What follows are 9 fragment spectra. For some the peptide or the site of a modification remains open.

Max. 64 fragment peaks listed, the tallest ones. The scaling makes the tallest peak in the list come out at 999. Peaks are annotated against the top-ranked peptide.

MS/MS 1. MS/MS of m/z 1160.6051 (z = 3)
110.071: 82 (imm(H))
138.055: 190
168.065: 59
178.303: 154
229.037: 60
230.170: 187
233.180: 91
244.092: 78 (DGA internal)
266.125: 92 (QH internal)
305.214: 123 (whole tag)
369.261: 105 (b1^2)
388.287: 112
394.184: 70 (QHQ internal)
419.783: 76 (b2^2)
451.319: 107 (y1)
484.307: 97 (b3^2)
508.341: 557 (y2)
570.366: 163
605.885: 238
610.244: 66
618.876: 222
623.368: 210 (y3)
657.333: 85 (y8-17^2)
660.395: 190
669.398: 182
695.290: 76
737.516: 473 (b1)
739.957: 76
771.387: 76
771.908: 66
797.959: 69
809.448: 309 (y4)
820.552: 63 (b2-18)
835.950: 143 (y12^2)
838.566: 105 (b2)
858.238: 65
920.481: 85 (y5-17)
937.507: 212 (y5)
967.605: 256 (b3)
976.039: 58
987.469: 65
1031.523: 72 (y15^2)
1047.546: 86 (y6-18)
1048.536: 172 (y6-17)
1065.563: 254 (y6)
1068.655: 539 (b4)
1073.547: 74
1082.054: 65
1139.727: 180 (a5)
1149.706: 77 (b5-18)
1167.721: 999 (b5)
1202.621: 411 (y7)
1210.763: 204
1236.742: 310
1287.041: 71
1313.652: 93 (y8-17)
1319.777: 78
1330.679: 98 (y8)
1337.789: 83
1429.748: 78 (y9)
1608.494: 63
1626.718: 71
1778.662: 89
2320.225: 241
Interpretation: [+304.2071]-K[+304.2071]TETVC[+45.9877]TFQ[+0.9840]DGALVQHQQWDGK[+304.2071] picked at isotope +1
Chance of being right: 85%
Source protein: Fatty acid-binding protein 5 (Fabp5, Q05816)
Precursor neutral mass: 3478.793 Da (M+1 peak)

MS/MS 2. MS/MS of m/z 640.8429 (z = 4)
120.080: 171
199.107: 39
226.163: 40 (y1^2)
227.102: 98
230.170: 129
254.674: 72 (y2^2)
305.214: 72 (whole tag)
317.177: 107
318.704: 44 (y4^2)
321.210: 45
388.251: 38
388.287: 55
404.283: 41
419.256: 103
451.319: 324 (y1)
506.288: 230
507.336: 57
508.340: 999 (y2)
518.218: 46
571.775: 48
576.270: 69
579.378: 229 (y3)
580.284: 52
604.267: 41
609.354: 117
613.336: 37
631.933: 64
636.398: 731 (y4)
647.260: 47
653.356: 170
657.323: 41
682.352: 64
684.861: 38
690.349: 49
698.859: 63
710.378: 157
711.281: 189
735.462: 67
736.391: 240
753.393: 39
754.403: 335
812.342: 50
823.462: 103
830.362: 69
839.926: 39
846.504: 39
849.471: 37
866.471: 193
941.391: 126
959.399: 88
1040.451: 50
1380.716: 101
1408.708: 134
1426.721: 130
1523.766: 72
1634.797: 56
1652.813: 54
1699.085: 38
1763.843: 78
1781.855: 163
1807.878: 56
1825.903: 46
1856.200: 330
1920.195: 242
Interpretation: [+304.2071]-SK[+304.2071]DTC[+45.9877]IM[+15.9949]ISGESGAGK[+304.2071] picked at isotope +2
Chance of being right: 30%
Precursor neutral mass: 2559.342 Da (M+2 peak)

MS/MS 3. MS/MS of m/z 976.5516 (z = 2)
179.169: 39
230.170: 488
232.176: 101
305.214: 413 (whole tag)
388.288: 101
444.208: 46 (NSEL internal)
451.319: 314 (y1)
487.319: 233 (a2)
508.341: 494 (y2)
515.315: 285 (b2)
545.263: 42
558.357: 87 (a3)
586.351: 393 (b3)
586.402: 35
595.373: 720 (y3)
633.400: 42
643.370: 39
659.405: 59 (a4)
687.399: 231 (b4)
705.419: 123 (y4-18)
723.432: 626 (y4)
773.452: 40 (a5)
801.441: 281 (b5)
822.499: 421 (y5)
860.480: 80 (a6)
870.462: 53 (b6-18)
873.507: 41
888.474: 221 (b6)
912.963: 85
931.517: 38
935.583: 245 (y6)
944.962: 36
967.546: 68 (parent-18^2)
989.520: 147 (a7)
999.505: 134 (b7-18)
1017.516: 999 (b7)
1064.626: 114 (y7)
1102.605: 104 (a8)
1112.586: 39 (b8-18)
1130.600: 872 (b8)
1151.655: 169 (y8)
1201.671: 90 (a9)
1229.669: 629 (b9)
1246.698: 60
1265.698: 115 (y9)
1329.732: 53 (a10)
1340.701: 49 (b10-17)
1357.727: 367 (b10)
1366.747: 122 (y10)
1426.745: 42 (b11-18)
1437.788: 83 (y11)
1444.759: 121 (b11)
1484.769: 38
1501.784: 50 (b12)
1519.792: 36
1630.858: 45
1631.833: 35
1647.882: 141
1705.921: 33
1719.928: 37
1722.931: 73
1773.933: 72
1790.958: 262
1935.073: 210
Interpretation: (+304.21)-E(-18.01)VATNSELVQSGK(+304.21)
Chance of being right: 90%
Mods: a TMTpro tag on the N-terminus, dehydration on E1 and a TMTpro tag on K13
Share of listed intensity explained: 82%
Precursor neutral mass: 1951.089 Da
Residues whose order the peaks leave open: E1-V2

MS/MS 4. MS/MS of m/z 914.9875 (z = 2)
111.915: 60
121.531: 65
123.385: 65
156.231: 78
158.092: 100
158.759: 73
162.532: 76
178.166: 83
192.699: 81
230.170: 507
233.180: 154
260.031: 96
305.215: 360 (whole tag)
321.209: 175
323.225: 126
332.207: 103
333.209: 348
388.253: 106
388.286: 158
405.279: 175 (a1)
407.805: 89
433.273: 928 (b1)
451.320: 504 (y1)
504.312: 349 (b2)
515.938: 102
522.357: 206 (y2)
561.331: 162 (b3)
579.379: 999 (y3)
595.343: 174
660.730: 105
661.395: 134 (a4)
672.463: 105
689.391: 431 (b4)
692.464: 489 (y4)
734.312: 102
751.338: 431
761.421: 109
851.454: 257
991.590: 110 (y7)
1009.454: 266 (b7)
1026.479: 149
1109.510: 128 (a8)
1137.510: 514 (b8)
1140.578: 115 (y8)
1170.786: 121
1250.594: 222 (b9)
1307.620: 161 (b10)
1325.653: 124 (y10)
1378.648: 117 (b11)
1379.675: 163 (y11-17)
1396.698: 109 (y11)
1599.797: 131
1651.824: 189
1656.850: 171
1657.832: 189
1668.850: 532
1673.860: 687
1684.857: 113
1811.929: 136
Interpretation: [+304.2071]-QAGQC[+45.9877]GNQIGAK[+304.2071]
Chance of being right: 90%
Precursor neutral mass: 1827.960 Da

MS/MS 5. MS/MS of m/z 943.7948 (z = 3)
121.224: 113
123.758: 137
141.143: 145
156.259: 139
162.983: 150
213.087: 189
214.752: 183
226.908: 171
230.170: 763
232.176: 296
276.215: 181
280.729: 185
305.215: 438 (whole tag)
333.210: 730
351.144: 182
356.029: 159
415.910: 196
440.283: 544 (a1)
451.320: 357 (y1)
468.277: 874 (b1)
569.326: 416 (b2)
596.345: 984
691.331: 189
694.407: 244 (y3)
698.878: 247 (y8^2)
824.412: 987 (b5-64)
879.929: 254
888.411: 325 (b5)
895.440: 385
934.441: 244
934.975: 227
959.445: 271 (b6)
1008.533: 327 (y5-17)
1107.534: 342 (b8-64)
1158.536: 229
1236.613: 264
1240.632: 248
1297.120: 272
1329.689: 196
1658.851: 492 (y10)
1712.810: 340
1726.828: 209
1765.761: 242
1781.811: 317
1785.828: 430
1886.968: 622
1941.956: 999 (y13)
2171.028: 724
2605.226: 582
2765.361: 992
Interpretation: (+304.21)-YTM(+15.99)GDAPDFDRSQW(+31.99)LNEK(+304.21)
Chance of being right: 85%
Mods: a TMTpro tag on the N-terminus, oxidation on M3, dioxidation on W14 and a TMTpro tag on K18
Share of listed intensity explained: 37%
Precursor neutral mass: 2828.363 Da
Residues whose order the peaks leave open: M3-D5, P7-D8, F9-D10, R11-L15, N16-E17

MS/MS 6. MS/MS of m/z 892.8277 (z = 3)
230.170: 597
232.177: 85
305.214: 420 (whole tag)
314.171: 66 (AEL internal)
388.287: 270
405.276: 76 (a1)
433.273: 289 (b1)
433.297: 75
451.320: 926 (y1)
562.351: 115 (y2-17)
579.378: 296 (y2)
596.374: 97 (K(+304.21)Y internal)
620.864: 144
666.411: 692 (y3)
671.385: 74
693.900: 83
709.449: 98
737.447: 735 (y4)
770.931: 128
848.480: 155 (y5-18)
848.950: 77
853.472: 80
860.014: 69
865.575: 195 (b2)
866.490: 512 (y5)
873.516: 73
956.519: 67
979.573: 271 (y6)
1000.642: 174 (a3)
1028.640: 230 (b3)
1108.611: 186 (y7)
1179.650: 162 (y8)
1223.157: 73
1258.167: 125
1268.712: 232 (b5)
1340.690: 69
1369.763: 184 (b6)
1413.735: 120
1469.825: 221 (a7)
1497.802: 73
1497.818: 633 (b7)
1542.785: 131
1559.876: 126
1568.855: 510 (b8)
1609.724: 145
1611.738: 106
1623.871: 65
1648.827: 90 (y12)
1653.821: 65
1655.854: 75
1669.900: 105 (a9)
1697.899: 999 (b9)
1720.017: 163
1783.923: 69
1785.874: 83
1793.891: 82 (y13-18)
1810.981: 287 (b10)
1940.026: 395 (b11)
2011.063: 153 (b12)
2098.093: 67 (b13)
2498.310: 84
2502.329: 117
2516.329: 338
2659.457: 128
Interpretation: (+304.21)-QK(+304.21)YE(-18.01)ETQAELEASQK(+304.21)
Chance of being right: 45%
Close rivals: (+304.21)-QK(+304.21)YEE(-18.01)TQAELEASQK(+304.21) (45%)
Source protein: Myosin-4 (Myh4, Q5SX39)
Precursor neutral mass: 2675.461 Da

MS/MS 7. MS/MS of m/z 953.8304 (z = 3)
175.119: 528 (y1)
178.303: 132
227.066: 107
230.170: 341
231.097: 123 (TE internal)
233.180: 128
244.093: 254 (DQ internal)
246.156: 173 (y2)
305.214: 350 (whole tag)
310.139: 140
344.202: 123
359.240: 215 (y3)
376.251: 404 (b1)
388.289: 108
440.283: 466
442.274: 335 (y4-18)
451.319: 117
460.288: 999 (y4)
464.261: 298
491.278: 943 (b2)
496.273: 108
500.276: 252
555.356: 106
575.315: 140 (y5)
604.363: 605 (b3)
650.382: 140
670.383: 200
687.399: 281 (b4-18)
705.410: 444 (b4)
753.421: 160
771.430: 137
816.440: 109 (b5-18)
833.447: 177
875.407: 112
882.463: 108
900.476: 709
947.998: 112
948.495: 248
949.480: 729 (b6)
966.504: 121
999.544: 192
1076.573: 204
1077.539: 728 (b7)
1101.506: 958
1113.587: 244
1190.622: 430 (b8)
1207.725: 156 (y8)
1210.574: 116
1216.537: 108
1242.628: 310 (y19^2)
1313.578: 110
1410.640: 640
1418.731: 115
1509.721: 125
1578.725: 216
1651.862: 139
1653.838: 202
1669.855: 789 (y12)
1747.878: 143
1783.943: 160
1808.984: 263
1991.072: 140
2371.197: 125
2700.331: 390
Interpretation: [+304.2071]-ADLTEDQLPSC[+45.9877]ESLK[+304.2071]DTIAR
Chance of being right: 90%
Source protein: Phosphoglycerate mutase 1 (Pgam1, Q9DBJ1)
Precursor neutral mass: 2858.469 Da

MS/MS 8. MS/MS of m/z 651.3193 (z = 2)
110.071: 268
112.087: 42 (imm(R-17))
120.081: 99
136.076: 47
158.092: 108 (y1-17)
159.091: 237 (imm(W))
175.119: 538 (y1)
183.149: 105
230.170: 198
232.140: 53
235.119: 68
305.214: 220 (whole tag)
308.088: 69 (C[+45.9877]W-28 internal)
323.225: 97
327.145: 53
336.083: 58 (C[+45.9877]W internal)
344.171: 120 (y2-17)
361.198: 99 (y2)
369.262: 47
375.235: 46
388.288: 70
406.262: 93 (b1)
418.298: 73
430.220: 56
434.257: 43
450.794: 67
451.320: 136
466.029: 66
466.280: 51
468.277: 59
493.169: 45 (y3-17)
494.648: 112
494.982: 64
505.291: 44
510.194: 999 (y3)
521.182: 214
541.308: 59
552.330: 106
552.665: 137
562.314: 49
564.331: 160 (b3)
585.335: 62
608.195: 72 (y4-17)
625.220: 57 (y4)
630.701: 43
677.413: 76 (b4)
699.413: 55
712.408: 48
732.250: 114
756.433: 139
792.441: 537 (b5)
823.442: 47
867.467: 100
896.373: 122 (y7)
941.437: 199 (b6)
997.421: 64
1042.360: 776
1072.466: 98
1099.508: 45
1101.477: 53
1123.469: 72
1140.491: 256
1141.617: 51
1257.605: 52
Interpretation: [+304.2071]-TGTLDC[+45.9877]WR
Chance of being right: 90%
Precursor neutral mass: 1300.624 Da

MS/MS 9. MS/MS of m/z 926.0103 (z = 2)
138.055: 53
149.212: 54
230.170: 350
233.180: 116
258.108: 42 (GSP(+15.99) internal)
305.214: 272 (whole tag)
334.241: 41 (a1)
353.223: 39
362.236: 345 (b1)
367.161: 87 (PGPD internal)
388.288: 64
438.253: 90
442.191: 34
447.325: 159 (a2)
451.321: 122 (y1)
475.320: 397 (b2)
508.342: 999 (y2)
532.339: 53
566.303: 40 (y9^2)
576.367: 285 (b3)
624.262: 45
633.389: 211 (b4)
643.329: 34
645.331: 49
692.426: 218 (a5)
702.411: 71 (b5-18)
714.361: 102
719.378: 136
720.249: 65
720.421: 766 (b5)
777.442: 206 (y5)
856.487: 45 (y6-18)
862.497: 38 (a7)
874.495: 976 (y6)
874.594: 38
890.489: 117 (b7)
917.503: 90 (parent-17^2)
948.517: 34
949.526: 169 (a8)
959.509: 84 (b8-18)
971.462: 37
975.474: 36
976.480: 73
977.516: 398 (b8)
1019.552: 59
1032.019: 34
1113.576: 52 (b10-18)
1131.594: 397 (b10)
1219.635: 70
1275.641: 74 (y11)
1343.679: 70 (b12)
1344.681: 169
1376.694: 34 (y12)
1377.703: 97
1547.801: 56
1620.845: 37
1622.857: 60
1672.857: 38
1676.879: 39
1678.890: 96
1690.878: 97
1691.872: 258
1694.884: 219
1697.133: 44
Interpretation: (+304.21)-GLTGSP(+15.99)GSPGPDGK(+304.21)
Chance of being right: 75%
Precursor neutral mass: 1850.006 Da

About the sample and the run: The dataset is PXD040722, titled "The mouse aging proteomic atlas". organism=Mus musculus. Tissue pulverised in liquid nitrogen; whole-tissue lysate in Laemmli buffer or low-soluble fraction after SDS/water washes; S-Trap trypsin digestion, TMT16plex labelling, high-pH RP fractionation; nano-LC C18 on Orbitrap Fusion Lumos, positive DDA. Digest: trypsin. Instrument of acquisition: Orbitrap Fusion Lumos.